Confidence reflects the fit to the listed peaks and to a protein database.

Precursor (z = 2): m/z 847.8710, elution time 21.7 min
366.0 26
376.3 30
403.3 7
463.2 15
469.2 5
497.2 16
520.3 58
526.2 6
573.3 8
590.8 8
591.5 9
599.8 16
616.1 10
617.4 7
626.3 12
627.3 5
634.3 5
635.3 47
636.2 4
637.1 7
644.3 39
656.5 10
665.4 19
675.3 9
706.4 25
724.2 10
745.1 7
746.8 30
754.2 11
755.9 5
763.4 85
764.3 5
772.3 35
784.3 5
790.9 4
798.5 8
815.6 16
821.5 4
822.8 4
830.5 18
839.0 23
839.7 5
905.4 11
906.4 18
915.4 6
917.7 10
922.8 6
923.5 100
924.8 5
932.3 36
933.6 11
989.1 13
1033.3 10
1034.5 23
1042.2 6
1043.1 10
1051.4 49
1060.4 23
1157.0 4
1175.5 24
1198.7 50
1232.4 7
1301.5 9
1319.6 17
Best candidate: SDYMFQC[Carbamidomethyl]GADGSK[TMT6plex]
Conf.: 99%
Elemental formula: C68[13C]4H108N17[15N]O25S2; Monoisotopic mass: 1693.7279 Da; Bonds covered: 11 of 12; Residues whose order the peaks leave open: S1-D2
Interpreted peaks: b3 at 366.0; y1 at 376.3; y2 at 463.2; a4 at 469.2; b4 at 497.2; y3 at 520.3; y8²⁺ at 526.2; y9²⁺ at 599.8; a5 at 616.1; y4-H2O at 617.4; b5-H2O at 626.3; b5-H2O iso1 at 627.3; y4 at 635.3; y4 iso1 at 636.2; b5 at 644.3; y10-H2O²⁺ at 656.5; y10²⁺ at 665.4; y5 at 706.4; y11²⁺ at 746.8; b6-H2O at 754.2; y6 at 763.4; y6 iso1 at 764.3; b6 at 772.3; parent-H2O²⁺ at 839.0; y7-H2O at 905.4; y7-NH3 at 906.4; b7-NH3 at 915.4; y7 at 923.5; b7 at 932.3; y8-NH3 at 1034.5; y8 at 1051.4; b9 at 1060.4; b10 at 1175.5; y9 at 1198.7; b11 at 1232.4; b12-H2O at 1301.5; b12 at 1319.6

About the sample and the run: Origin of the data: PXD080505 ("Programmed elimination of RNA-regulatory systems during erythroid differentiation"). The study covers Homo sapiens and Mus musculus. Recorded for this sample: material: sorted blood reticulocytes; method: TMT multiplexed, SPS-MS3 with FAIMS; fraction: BPRP fraction 07. Digestion enzyme: trypsin. Fragmentation mode: CID. The fragment scans are low resolution (about ±0.5 m/z).